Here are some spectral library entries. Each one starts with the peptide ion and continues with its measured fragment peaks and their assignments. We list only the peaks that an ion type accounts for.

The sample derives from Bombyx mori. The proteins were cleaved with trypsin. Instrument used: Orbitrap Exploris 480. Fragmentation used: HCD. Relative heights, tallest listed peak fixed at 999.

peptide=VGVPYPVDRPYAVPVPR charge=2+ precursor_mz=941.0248
157.097 26 b2
157.110 24 y1-H2O
158.093 34 y1-NH3
169.134 40 internal-VP-CO
175.119 165 y1
197.129 43 internal-VP
233.129 188 internal-PY-CO
255.146 383 y2-NH3
256.166 40 b3
261.125 124 internal-PY
272.172 171 y2
312.156 25 internal-PVD
325.224 25 a4
353.221 50 b4
417.216 30 internal-GVPY
468.295 154 y4
488.289 28 a5
516.284 45 b5
519.301 31 y9-NH3 2+
527.813 999 y9 2+
567.364 28 y5
572.271 40 internal-PYPVD
674.874 200 y12-NH3 2+
683.388 101 y12 2+
756.411 43 y13-NH3 2+
804.932 118 y14-NH3 2+
813.445 281 y14 2+
827.435 61 b8
862.979 32 y15 2+
891.490 21 y16 2+
898.516 303 y8
932.016 36 precursor-H2O 2+
932.516 90 precursor-NH3 2+
955.541 24 a9
983.531 96 b9
1037.598 61 y9-NH3
1054.617 117 y9
1152.614 57 y10-NH3
1251.682 30 y11-NH3
1314.693 28 b12
1348.742 285 y12-NH3
1365.757 42 y12
1413.754 154 b13
1581.883 115 a15
1608.860 101 y14-NH3
1609.877 228 b15
1706.946 38 b16
1707.919 24 y15-NH3
1724.949 63 y15
Confidence: near certain

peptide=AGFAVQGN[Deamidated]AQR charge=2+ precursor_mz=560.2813
120.081 999 F immonium
129.066 28 b2
143.118 102 internal-AV-CO
158.093 68 y1-NH3
171.113 124 internal-AV
175.119 399 y1
177.103 38 internal-GF-CO
191.118 48 internal-FA-CO
205.098 48 internal-GF
219.113 92 internal-FA
228.135 45 internal-VQ
276.135 532 b3
286.151 32 y2-NH3
299.173 38 internal-AVQ
303.180 27 y2
319.177 136 a4
337.664 26 y6 2+
347.171 264 b4
374.216 237 y3
489.245 50 y4
529.234 27 y5-NH3
546.264 471 y5
551.275 42 precursor-H2O 2+
657.298 181 y6-NH3
674.323 804 y6
756.369 25 y7-NH3
773.392 527 y7
827.407 30 y8-NH3
844.429 349 y8
991.505 28 y9
Confidence: near certain